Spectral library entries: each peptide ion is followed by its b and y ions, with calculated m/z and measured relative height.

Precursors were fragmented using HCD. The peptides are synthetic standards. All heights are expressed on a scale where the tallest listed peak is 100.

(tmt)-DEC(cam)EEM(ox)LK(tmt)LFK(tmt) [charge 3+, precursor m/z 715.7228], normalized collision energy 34
345.1971 76 b1
376.2757 90 y1
474.2397 50 b2
497.3467 64 y4++
523.3442 89 y2
553.8887 48 y5++
627.4064 25 y6++
634.2704 25 b3
636.4282 100 y3
691.9277 16 y7++
755.3701 40 b8++
763.3130 45 b4
811.9121 30 b9++
836.4644 14 y9++
885.4464 27 b10++
892.3556 52 b5
900.9857 20 y10++
993.6861 11 y4
1039.3910 10 b6

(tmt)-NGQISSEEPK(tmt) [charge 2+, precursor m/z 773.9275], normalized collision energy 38
344.2131 16 b1
376.2757 11 y1
401.2346 11 b2
473.3285 100 y2
529.2932 48 b3
602.3711 9 y3
642.3773 20 b4
729.4092 18 b5
731.4137 8 y4
816.4413 8 b6
818.4457 9 y5
905.4777 23 y6
945.4839 14 b7
1018.5618 9 y7
1074.5265 30 b8

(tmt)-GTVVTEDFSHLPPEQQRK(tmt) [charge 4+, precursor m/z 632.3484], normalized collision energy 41
376.2757 18 y1
388.2393 11 b2
394.7506 9 y4++
487.3078 32 b3
507.7983 17 y6++
556.3247 100 y7++
586.3762 31 b4
612.8668 16 y8++
687.4238 7 b5
788.4940 2 y4
816.4664 7 b6
931.4934 26 b7
1014.5894 7 y6
1078.5618 6 b8
1111.6421 11 y7
1165.5939 7 b9

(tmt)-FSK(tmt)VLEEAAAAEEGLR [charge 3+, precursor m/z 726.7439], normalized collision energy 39
175.1190 95 y1
288.2030 5 y2
345.2245 100 y3
377.2386 33 b1
411.2679 58 b3++
460.8021 86 b4++
464.2707 12 b2
474.2671 60 y4
517.3442 66 b5++
581.8654 81 b6++
603.3097 10 y5
646.3867 93 b7++
674.3468 20 y6
681.9053 78 b8++
717.4238 75 b9++
745.3839 26 y7
752.9424 58 b10++
788.4610 29 b11++
816.4210 25 y8
821.5286 3 b3
852.9822 21 b12++
857.9805 5 y14++
887.4581 26 y9
901.4965 19 y15++
917.5035 10 b13++
920.5970 3 b4
946.0143 8 b14++
1002.5563 11 b15++
1016.5007 22 y10
1033.6810 2 b5
1145.5433 16 y11
1162.7236 1 b6
1258.6273 11 y12
1357.6958 3 y13

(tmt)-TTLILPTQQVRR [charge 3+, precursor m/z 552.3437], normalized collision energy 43
175.1190 35 y1
331.2179 10 b1
343.7065 1 y5++
394.2303 1 y6++
430.2885 2 y3
432.2656 40 b2
442.7567 16 y7++
499.2987 5 y8++
545.3496 100 b3
555.8408 2 y9++
558.3470 3 y4
612.3828 2 y10++
658.4337 54 b4
662.9055 3 y11++
686.4056 3 y5
740.9561 2 b11++
787.4533 4 y6
884.5061 13 y7
997.5901 3 y8